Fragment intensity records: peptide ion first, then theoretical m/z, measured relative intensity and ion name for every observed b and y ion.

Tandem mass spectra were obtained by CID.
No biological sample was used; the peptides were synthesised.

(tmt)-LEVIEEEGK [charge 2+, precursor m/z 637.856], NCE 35
1071.577   100 <b7>
813.492   78 <b5>
942.535   72 <b6>
684.449   55 <b4>
571.365   51 <b3>
462.219   35 <y4>
204.134   33 <y2>
1128.599   32 <b8>
472.297   30 <b2>
333.177   23 <y3>
402.211   22 <y7(2+)>
591.262   22 <y5>
704.346   21 <y6>
803.415   16 <y7>
343.254   14 <b1>
932.457   11 <y8>
231.613   6 <y4(2+)>
466.732   3 <y8(2+)>

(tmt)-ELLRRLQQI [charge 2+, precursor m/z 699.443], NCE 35
633.896   100 <b8(2+)>
520.340   42 <y8(2+)>
569.867   23 <b7(2+)>
359.213   12 <b1>
463.798   12 <y7(2+)>
472.297   8 <b2>
585.381   8 <b3>
657.404   8 <y5>
741.482   8 <b4>
1039.673   8 <y8>
449.295   4 <b5(2+)>
926.589   4 <y7>

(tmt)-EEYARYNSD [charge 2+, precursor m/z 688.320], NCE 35
621.801   100 <b8(2+)>
888.385   74 <y7>
488.255   72 <b2>
722.356   61 <b4>
651.319   58 <b3>
439.732   48 <b5(2+)>
1017.427   46 <y8>
359.213   37 <b1>
578.285   37 <b7(2+)>
725.321   19 <y6>
654.284   13 <y5>
521.264   11 <b6(2+)>
878.457   9 <b5>
498.183   6 <y4>
1041.520   4 <b6>
221.077   3 <y2>
1155.563   3 <b7>
335.120   2 <y3>
444.696   2 <y7(2+)>

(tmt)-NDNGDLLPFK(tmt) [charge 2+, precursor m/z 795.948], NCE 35
620.397   100 <y3>
745.331   71 <b5>
971.500   64 <b7>
846.565   43 <y5>
858.415   32 <b6>
459.240   23 <b2>
1132.656   21 <y8>
376.276   15 <y1>
733.481   15 <y4>
1215.621   6 <b9>
344.213   5 <b1>
573.283   5 <b3>
1018.613   5 <y7>
523.344   4 <y2>
1247.683   4 <y9>
630.304   3 <b4>
961.592   3 <y6>
1068.552   1 <b8>